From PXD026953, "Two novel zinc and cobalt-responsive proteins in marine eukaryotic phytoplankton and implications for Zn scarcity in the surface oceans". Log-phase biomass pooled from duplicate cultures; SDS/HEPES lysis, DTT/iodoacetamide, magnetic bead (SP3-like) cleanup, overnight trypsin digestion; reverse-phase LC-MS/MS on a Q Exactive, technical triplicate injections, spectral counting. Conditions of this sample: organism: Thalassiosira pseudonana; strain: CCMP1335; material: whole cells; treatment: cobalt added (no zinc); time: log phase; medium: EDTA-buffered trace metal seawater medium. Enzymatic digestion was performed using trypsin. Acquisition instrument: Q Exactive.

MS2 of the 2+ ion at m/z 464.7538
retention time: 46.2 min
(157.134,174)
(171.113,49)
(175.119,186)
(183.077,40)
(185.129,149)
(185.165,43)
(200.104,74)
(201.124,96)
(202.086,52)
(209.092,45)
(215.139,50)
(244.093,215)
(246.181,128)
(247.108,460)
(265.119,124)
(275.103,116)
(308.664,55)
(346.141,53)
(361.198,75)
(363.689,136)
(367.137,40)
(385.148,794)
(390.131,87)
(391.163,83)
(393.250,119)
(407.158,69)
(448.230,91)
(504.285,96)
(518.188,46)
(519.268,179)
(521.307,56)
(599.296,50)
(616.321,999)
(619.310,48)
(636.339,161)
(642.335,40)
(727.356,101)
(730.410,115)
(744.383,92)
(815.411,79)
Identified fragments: 157.134: a(2)+, 175.119: y(1)+, 185.129: b(2)+, 200.104: int. AQ, 308.664: y(5)++, 361.198: y(2)+, 363.689: y(6)-H2O++, 448.230: y(3)+, 519.268: y(4)+, 599.296: y(5)-NH3+, 616.321: y(5)+, 727.356: y(6)-NH3+, 744.383: y(6)+, 815.411: y(7)+
Putative IDs:
  LAQPASWR (prob. 99%)
Mods: none
Formula: C42H65N13O11
Calculated mass: 927.4926 Da
Intensity explained: 43%
Backbone bonds with an ion: 7 of 7
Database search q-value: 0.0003
Source protein: Uncharacterized protein (THAPSDRAFT_25182, B8LCU9)
Residues: 86-93
Neutral mass: 927.493 Da
Stretches of unproven order: none